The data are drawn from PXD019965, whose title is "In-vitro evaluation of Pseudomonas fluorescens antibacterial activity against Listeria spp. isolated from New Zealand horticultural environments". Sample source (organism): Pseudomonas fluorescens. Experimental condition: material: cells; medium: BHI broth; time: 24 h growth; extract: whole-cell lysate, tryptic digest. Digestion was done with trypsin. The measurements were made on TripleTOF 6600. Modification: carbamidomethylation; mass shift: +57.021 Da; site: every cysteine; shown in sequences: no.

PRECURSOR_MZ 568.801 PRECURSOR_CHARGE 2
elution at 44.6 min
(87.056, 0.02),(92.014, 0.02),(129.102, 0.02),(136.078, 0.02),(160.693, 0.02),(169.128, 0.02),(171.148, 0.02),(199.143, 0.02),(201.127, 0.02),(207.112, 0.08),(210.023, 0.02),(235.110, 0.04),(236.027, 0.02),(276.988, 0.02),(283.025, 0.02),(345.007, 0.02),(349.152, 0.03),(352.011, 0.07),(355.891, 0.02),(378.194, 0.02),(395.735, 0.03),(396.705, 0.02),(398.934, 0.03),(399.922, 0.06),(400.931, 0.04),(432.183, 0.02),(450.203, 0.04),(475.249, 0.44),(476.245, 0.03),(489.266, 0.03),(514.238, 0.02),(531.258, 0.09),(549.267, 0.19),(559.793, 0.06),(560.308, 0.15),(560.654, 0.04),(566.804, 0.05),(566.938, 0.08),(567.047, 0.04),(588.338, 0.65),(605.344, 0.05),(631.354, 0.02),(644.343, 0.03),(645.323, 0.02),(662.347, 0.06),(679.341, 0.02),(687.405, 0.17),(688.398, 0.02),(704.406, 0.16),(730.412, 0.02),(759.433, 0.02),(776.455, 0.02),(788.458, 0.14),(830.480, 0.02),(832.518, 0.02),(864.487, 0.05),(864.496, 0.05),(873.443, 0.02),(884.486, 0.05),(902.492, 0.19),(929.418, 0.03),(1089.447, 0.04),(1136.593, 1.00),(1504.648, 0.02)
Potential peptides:
  AYNTVIPSSGK - very high, 99%
Monoisotopic mass: 1135.5873 Da
Intensity explained: 69%
Cleavages seen: 6 of 10
Precursor neutral mass: 1135.587 Da
Residues whose order the peaks leave open: A1-Y2, S8-K11
Matched peaks:
1136.593	parent
588.338	y6
475.249	y5
902.492	y9
549.267	b5
687.405	y7
788.458	y8
531.258	b5-H2O
207.112	a2
662.347	b6
559.793	parent-H2O 2+
884.486	y9-H2O
235.110	b2
450.203	b4
644.343	b6-H2O
349.152	b3
432.183	b4-H2O
129.102	y1-H2O
136.078	Imm-Y
645.323	b6-NH3
87.056	Imm-N
378.194	y4